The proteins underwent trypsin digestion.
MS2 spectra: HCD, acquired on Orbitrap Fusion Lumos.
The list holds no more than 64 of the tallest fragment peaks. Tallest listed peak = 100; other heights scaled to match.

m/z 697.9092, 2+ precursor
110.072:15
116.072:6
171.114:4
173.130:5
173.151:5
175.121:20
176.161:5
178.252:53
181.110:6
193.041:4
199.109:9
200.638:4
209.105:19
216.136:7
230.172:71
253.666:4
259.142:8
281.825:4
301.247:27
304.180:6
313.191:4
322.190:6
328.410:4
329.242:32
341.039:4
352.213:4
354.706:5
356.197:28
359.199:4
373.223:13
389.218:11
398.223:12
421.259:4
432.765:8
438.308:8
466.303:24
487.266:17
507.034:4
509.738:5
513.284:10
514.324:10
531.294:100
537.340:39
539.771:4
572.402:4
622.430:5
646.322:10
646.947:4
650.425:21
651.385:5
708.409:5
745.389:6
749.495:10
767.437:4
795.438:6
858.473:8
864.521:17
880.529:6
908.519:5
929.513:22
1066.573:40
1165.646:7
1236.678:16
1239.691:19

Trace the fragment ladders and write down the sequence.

The 2+ precursor at m/z 697.9092 corresponds to a neutral mass of 1393.804 Da.

y-ion series, C-terminus onward, starting at 19.018 (water plus a proton):
y1 175.121: +156.103 = R
y3 373.223: +198.102 = perhaps P + T (order unknown)
y5 531.294: +158.071 = perhaps A + S, or G + T (order unknown)
y6 646.322: +115.028 = a gap consistent with D
y7 745.389: +99.067 = V
y8 858.473: +113.084 = L/I
y9 929.513: +71.040 = A
y10 1066.573: +137.060 = H
Taking the last y ion from MH+ leaves 328.24 = V with the terminal +229.16

Beginning at a proton (1.007), read the b ions from the N-terminus:
b1 329.242: +328.235 = V with the terminal +229.16
b2 466.303: +137.061 = H
b3 537.340: +71.037 = A
b4 650.425: +113.085 = L/I
b5 749.495: +99.070 = V
b6 864.521: +115.026 = a gap consistent with D

Reading, N- to C-terminus: [TMT6plex]-VHALV(115.026 Da)(158.071 Da)(198.102 Da)R (unresolved stretches are given as masses). Mass does not tell L from I, so L stands for either.

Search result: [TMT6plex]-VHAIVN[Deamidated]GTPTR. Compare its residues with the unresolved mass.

115.026 Da is N[Deamidated], whose residues add up to 115.027.
158.071 Da is GT, whose residues add up to 158.069.
198.102 Da is PT, whose residues add up to 198.100.
Total: 1393.788 Da calculated, 1393.804 Da from the precursor.

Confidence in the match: very strong
Peak identities: y5 = 531.294; cleaved tag = 230.172; y10 = 1066.573; b3 = 537.340; b1 = 329.242; y3-NH3 = 356.197; a1 = 301.247; b2 = 466.303; y9 = 929.513; b4 = 650.425; y1 = 175.121; internal HA = 209.105; b6 = 864.521; immonium H = 110.072; y3 = 373.223; y5-H2O = 513.284; b5 = 749.495; y6 = 646.322; internal TP = 199.109; y2-NH3 = 259.142; y8 = 858.473; a2 = 438.308; b6++ = 432.765; y7 = 745.389; internal HAI = 322.190; internal HA-CO = 181.110; a4 = 622.430; internal HAIV = 421.259; internal TP-CO = 171.114